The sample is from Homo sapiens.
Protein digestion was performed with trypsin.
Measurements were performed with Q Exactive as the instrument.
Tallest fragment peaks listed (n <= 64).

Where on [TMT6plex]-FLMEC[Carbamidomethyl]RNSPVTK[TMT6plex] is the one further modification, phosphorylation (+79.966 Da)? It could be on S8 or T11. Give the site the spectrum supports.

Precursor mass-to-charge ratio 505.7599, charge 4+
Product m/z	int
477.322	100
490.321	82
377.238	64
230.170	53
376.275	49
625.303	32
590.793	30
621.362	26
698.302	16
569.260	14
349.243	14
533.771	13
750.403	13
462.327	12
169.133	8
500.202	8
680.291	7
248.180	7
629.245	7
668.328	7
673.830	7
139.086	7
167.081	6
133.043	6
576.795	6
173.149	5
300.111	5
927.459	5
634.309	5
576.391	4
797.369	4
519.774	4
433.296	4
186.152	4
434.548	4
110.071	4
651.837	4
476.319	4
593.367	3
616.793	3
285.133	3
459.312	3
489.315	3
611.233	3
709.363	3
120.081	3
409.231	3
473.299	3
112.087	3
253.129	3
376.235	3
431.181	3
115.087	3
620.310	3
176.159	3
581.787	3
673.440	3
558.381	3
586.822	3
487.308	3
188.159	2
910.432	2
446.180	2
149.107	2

Compatible with y2 at 477.322, y3 at 576.391 and y4 at 673.440: S8. Not compatible: T11. The residue carrying it is S8: [TMT6plex]-FLMEC[Carbamidomethyl]RNS[Phospho]PVTK[TMT6plex].

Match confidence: high, 99%
Interpreted peaks:
| m/z | ion |
|---|---|
| 477.322 | y2 |
| 490.321 | b2 |
| 377.238 | b1 |
| 230.170 | tag ion |
| 376.275 | y1 |
| 625.303 | b8-H3PO4(2+) |
| 590.793 | b7(2+) |
| 621.362 | b3 |
| 349.243 | a1 |
| 533.771 | b6(2+) |
| 750.403 | b4 |
| 462.327 | a2 |
| 673.830 | b9-H3PO4(2+) |
| 133.043 | immonium C(cam) |
| 576.391 | y3 |
| 593.367 | a3 |
| 459.312 | y2-H2O |
| 120.081 | immonium F |
| 112.087 | immonium R-NH3 |
| 431.181 | internal C[Carbamidomethyl]RN |
| 581.787 | b7-H2O(2+) |
| 673.440 | y4 |
| 558.381 | y3-H2O |
| 586.822 | y8-H3PO4(2+) |
| 910.432 | b5 |
| 446.180 | internal EC[Carbamidomethyl]R |